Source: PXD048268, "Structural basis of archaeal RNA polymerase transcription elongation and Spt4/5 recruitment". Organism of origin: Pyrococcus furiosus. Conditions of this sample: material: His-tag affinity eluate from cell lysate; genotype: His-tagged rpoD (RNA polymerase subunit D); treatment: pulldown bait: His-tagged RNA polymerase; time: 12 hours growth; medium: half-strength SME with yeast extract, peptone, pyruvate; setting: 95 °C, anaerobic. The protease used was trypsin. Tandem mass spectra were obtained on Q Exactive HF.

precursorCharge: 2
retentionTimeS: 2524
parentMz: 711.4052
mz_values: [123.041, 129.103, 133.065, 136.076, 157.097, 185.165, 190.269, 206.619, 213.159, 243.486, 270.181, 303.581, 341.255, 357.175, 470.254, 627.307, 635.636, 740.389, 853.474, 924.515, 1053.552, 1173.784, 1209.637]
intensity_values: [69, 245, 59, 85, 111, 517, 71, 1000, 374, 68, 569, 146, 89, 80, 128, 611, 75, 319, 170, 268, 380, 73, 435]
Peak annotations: y5+ (627.307); y6+ +L (740.389); y7+ +I (853.474); y8+ +A (924.515); y9+ +E (1053.552); y11+ +GV (1209.637); b2+ +VL (213.159); b3+ +G (270.181); a2+ (185.165); int. GV-CO (129.103); int. GV (157.097); int. GVEA (357.175)
Proposed peptides:
1) VLGVEAILPRPEE - 99%
PTMs: none; Precursor error: +2.3 ppm; Share of listed intensity explained: 69%; Bonds covered: 7 of 12; From protein: Pyruvate synthase subunit PorB (porB, Q51805)